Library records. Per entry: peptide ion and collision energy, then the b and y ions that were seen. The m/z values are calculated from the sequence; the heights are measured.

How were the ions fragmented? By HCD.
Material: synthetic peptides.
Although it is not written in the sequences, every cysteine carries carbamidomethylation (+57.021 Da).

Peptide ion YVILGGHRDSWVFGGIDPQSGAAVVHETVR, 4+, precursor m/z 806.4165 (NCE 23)
pk 675.860 100 [y13^2]
pk 920.471 53 [y18^2]
pk 936.973 52 [b17^2]
pk 846.937 50 [y17^2]
pk 692.362 46 [b12^2]
pk 263.139 44 [b2]
pk 950.144 39 [b27^3]
pk 912.120 35 [y26^3]
pk 765.896 32 [b13^2]
pk 641.337 29 [y5]
pk 740.405 28 [y6]
pk 740.409 28 [b7]
pk 376.223 26 [b3]
pk 949.814 26 [y27^3]
pk 987.509 25 [y28^3]
pk 893.112 25 [y25^3]
pk 642.828 23 [b11^2]
pk 970.005 22 [y19^2]
pk 795.398 21 [b23^3]
pk 879.460 20 [b16^2]
pk 733.373 19 [y14^2]
pk 794.407 19 [b14^2]
pk 1125.601 18 [y11]
pk 822.918 17 [b15^2]
pk 175.119 16 [y1]
pk 1350.712 14 [y13]
pk 818.426 12 [y16^2]
pk 839.473 12 [y7]
pk 1049.529 11 [b19^2]
pk 563.304 10 [y11^2]
pk 504.278 10 [y4]
pk 1383.717 10 [b12]
pk 1038.569 10 [y10]
pk 1192.593 9 [b23^2]
pk 321.172 9 [y5^2]
pk 549.788 8 [b10^2]
pk 910.510 8 [y8]
pk 491.277 7 [y9^2]
pk 1121.556 7 [b21^2]

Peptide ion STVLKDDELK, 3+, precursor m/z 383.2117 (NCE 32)
pk 147.113 100 [y1]
pk 747.388 74 [y6]
pk 619.293 70 [y5]
pk 260.197 52 [y2]
pk 860.472 33 [y7]
pk 189.087 27 [b2]
pk 504.266 27 [y4]
pk 430.740 25 [y7^2]
pk 374.198 22 [y6^2]
pk 480.274 14 [y8^2]
pk 389.239 13 [y3]
pk 501.261 3 [b9^2]

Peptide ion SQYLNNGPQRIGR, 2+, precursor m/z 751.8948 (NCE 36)
pk 216.098 100 [b2]
pk 379.161 51 [b3]
pk 175.119 25 [y1]
pk 232.140 21 [y2]
pk 345.224 15 [y3]
pk 644.349 12 [y11^2]
pk 1271.649 7 [b11]
pk 449.254 7 [y8^2]
pk 392.233 6 [y7^2]
pk 1011.544 6 [y9]
pk 708.379 6 [y12^2]
pk 1287.692 4 [y11]
pk 562.818 3 [y10^2]

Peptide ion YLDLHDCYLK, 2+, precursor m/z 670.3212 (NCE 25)
pk 1063.488 100 [y8]
pk 835.377 79 [y6]
pk 532.247 75 [y8^2]
pk 392.182 70 [b3]
pk 588.790 54 [y9^2]
pk 1193.530 45 [b9]
pk 698.318 44 [y5]
pk 147.113 44 [y1]
pk 1080.446 40 [b8]
pk 277.155 35 [b2]
pk 948.461 31 [y7]
pk 474.734 31 [y7^2]
pk 583.291 28 [y4]
pk 642.325 23 [b5]
pk 260.197 21 [y2]
pk 917.382 20 [b7]
pk 418.192 19 [y6^2]
pk 757.352 19 [b6]
pk 423.260 8 [y3]
pk 1176.572 7 [y9]
pk 505.266 6 [b4]
pk 540.726 4 [b8^2]

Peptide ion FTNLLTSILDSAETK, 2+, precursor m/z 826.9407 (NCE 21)
pk 1064.547 100 [y10]
pk 1177.631 65 [y11]
pk 763.383 42 [y7]
pk 476.250 35 [b4]
pk 589.334 31 [b5]
pk 963.499 29 [y9]
pk 377.203 22 [y3]
pk 650.299 22 [y6]
pk 690.382 20 [b6]
pk 876.467 17 [y8]
pk 535.272 16 [y5]
pk 1003.582 13 [b9]

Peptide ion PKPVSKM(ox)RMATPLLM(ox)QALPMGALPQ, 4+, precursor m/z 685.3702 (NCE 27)
pk 244.129 100 [y2]
pk 783.947 19 [b14^2]
pk 784.439 16 [b7]
pk 147.076 15 [y1]
pk 727.405 9 [b13^2]
pk 226.155 9 [b2]
pk 638.344 8 [b17^3]
pk 713.365 8 [y7]
pk 1013.554 8 [b18^2]
pk 794.756 8 [b22^3]
pk 957.012 6 [b17^2]
pk 614.665 6 [b16^3]
pk 522.967 5 [b14^3]
pk 1191.630 5 [b22^2]
pk 571.979 5 [b15^3]
pk 357.213 4 [y3]
pk 771.077 3 [b21^3]
pk 857.464 3 [b15^2]
pk 622.336 2 [b11^2]
pk 826.449 2 [y8]
pk 921.494 2 [b16^2]
pk 676.039 2 [b18^3]
pk 832.451 2 [b23^3]
pk 485.272 1 [y5]
pk 485.272 1 [b13^3]
pk 670.862 1 [b12^2]
pk 752.070 1 [b20^3]

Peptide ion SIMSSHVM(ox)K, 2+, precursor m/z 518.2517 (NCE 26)
pk 835.380 100 [y7]
pk 418.194 42 [y7^2]
pk 201.123 40 [b2]
pk 704.340 39 [y6]
pk 147.113 19 [y1]
pk 617.308 12 [y5]
pk 294.148 7 [y2]
pk 393.217 6 [y3]
pk 889.391 5 [b8]
pk 332.164 5 [b3]

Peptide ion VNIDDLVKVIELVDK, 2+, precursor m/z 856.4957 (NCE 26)
pk 262.140 100 [y2]
pk 943.582 75 [y8]
pk 749.940 70 [y13^2]
pk 806.961 64 [y14^2]
pk 147.113 44 [y1]
pk 1042.651 43 [y9]
pk 815.487 39 [y7]
pk 474.292 37 [y4]
pk 361.208 37 [y3]
pk 1385.789 22 [y12]
pk 670.341 21 [b6]
pk 603.335 20 [y5]
pk 716.419 20 [y6]
pk 1238.699 19 [b11]
pk 996.572 17 [b9]
pk 769.409 16 [b7]
pk 1450.852 16 [b13]
pk 1565.879 15 [b14]
pk 557.257 13 [b5]
pk 693.398 13 [y12^2]

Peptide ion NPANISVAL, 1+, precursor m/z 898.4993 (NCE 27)
pk 510.267 100 [b5]
pk 397.183 100 [b4]
pk 283.140 57 [b3]
pk 767.405 28 [b8]
pk 597.299 26 [b6]
pk 212.103 23 [b2]
pk 696.367 21 [b7]

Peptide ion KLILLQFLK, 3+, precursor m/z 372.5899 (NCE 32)
pk 147.113 100 [y1]
pk 468.354 43 [b4]
pk 355.270 30 [b3]
pk 260.197 25 [y2]
pk 407.265 15 [y3]
pk 242.186 11 [b2]
pk 581.438 8 [b5]
pk 535.324 7 [y4]

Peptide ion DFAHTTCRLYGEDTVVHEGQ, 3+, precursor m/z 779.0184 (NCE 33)
pk 470.199 100 [y4]
pk 147.076 70 [y1]
pk 471.199 60 [b4]
pk 263.103 60 [b2]
pk 933.428 41 [b16^2]
pk 834.360 37 [b14^2]
pk 884.411 34 [y8]
pk 783.836 26 [b13^2]
pk 569.268 25 [y5]
pk 883.894 17 [b15^2]
pk 204.098 14 [y2]
pk 572.246 14 [b5]
pk 932.928 13 [y16^2]
pk 333.140 13 [y3]
pk 831.881 13 [y14^2]
pk 551.759 12 [b9^2]
pk 1001.957 12 [b17^2]
pk 769.384 10 [y7]
pk 726.322 10 [b12^2]
pk 633.290 10 [b10^2]
pk 334.140 10 [b3]
pk 495.217 9 [b8^2]
pk 882.404 9 [y15^2]
pk 617.273 8 [y11^2]
pk 1001.458 6 [y17^2]
pk 1070.475 5 [y10]

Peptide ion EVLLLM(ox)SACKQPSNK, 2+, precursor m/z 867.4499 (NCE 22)
pk 445.241 100 [y4]
pk 1289.659 64 [b11]
pk 753.394 42 [y13^2]
pk 1019.494 30 [y9]
pk 1166.529 29 [y10]
pk 861.425 22 [y7]
pk 455.286 22 [b4]
pk 1279.613 22 [y11]
pk 696.852 21 [y12^2]
pk 342.202 20 [b3]
pk 261.156 18 [y2]
pk 640.310 17 [y11^2]
pk 573.299 14 [y5]
pk 1161.601 13 [b10]
pk 873.475 10 [b8]
pk 715.406 10 [b6]

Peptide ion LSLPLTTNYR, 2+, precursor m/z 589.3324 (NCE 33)
pk 864.457 100 [y7]
pk 432.732 49 [y7^2]
pk 654.321 39 [y5]
pk 767.405 20 [y6]
pk 201.123 12 [b2]
pk 553.273 9 [y4]
pk 1064.573 7 [y9]
pk 489.274 6 [y8^2]
pk 977.541 5 [y8]
pk 452.225 2 [y3]
pk 175.119 2 [y1]
pk 338.182 1 [y2]
pk 411.260 1 [b4]
pk 384.206 1 [y6^2]
pk 314.207 1 [b3]